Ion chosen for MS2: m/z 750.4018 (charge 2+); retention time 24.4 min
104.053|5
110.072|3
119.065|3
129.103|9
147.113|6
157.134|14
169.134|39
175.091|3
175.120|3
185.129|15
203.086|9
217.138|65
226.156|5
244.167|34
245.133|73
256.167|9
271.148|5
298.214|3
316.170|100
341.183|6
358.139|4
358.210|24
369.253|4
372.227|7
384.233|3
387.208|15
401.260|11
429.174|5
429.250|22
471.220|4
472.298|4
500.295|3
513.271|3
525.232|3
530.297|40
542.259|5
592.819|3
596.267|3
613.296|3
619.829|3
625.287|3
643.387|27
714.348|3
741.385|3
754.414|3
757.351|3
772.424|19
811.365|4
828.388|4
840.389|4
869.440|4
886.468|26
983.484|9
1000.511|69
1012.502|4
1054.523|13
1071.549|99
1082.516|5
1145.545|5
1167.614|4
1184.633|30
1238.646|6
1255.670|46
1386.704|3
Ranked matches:
#1 LMALANNEITANPK - confident
Mass error: +5.1 ppm
Matched intensity: 82%
Bond coverage: 11 of 13
Taxon: Methanococcus maripaludis
Peak labels:
| m/z | ion |
|---|---|
| 147.113 | y1 |
| 244.167 | y2 |
| 358.210 | y3 |
| 530.297 | y5 |
| 772.424 | y7 |
| 886.468 | y8 |
| 1000.511 | y9 |
| 1184.633 | y11 |
| 592.819 | y11 2+ |
| 1255.670 | y12 |
| 1386.704 | y13 |
| 245.133 | b2 |
| 316.170 | b3 |
| 500.295 | b5 |
| 1071.549 | b10 |
| 129.103 | y1-H2O |
| 226.156 | y2-H2O |
| 341.183 | y3-NH3 |
| 513.271 | y5-NH3 |
| 754.414 | y7-H2O |
| 869.440 | y8-NH3 |
| 983.484 | y9-NH3 |
| 1167.614 | y11-NH3 |
| 1238.646 | y12-NH3 |
| 619.829 | y12-NH3 2+ |
| 840.389 | b8-NH3 |
| 1054.523 | b10-NH3 |
| 217.138 | a2 |
| 472.298 | a5 |
| 157.134 | internal AL-CO |
| 175.091 | internal MA-CO |
| 185.129 | internal AL |
| 203.086 | internal MA |
| 256.167 | internal ALA |
| 358.139 | internal NNE |
| 387.208 | internal MALA |
| 429.174 | internal ANNE |
| 471.220 | internal NNEI |
| 104.053 | immonium M |

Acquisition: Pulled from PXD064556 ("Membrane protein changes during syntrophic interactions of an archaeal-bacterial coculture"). The study covers Nitratidesulfovibrio vulgaris str. Hildenborough and Methanococcus maripaludis S2. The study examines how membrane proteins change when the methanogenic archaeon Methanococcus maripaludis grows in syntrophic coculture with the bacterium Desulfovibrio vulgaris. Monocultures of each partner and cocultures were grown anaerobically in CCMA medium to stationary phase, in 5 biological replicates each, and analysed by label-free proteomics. Sample details: material: whole cells; medium: CCMA medium, anaerobic, 37 °C; time: stationary phase. Protease: trypsin. Fragmentation: HCD; instrument: Orbitrap Exploris 480.